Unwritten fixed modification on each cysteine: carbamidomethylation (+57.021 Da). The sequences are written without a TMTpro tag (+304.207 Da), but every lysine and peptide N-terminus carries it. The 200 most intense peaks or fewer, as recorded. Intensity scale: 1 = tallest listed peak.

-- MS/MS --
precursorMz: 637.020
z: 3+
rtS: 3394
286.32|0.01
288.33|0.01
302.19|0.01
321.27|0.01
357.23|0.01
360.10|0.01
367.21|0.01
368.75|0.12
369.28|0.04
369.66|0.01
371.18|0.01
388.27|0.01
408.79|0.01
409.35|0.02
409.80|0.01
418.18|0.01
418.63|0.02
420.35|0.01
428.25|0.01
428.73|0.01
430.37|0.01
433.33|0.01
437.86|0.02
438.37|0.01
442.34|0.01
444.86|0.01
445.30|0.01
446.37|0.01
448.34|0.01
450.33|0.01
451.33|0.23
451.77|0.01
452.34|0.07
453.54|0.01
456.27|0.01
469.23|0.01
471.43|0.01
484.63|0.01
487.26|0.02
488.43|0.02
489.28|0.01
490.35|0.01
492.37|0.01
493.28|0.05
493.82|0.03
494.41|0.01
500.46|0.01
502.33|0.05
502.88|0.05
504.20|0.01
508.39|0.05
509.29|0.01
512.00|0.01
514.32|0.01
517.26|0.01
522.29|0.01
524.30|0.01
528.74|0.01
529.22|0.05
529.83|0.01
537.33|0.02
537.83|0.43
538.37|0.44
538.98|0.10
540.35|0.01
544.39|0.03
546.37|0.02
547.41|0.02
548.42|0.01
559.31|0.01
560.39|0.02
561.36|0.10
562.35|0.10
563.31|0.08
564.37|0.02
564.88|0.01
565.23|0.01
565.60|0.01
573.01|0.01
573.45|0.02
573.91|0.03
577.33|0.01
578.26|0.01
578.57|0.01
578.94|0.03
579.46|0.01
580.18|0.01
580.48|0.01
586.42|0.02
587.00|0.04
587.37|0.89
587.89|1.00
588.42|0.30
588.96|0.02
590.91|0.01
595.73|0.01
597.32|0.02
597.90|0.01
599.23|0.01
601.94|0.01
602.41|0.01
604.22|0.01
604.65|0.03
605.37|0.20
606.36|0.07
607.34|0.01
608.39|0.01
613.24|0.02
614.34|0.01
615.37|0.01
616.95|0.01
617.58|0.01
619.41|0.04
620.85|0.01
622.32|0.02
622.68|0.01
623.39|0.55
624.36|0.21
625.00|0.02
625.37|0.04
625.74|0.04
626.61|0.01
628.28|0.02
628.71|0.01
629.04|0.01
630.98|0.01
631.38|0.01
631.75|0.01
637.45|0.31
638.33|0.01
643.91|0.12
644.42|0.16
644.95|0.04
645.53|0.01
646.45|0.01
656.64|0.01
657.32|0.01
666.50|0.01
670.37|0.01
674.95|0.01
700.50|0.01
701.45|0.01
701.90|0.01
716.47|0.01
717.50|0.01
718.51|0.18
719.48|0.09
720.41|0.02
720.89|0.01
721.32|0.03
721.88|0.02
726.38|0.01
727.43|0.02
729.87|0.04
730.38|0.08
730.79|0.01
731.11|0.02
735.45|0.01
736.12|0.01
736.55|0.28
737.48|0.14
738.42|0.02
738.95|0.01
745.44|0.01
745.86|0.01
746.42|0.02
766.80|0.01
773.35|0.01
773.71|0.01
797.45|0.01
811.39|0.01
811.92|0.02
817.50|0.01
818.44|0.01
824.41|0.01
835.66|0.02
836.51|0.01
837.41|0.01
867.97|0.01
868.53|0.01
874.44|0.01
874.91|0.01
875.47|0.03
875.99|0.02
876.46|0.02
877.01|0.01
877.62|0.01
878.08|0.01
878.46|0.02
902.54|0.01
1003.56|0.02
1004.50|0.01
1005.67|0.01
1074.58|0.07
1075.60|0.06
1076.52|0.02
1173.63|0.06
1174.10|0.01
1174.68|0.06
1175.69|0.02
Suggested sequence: QQPDTEAVLN(deam)GK (very strong, 98%)
Modified residues: deamidation on N10
Chemical formula: C70[13C]14H139N17[15N]4O28
Protein match: Methylosome subunit pICln (CLNS1A, P54105)
Residues: 19-30
Taxon: Homo sapiens
Fragment annotation: 451.33 y1; 508.39 y2; 623.39 y3; 736.55 y4; 368.75 y4++; 561.36 b2; 1003.56 b6; 502.33 b6++; 1074.58 b7; 537.83 b7++; 1173.63 b8; 587.37 b8++; 643.91 b9++; 605.37 y3-H2O; 718.51 y4-H2O; 544.39 b2-NH3; 493.28 b6-H2O++; 509.29 y2 M+1; 624.36 y3 M+1; 737.48 y4 M+1; 1004.50 b6 M+1; 1075.60 b7 M+1

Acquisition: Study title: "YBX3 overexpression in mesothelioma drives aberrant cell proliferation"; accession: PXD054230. Derived from Homo sapiens. Sample details: material: cultured cells; mixed conditions: mesothelioma patient-derived cell lines 7T, 8T, 13T and healthy primary control cells. Peptides were generated by digestion with trypsin. MS2 spectra: CID, acquired on Orbitrap Fusion Lumos. The fragment scans are low resolution (about ±0.5 m/z).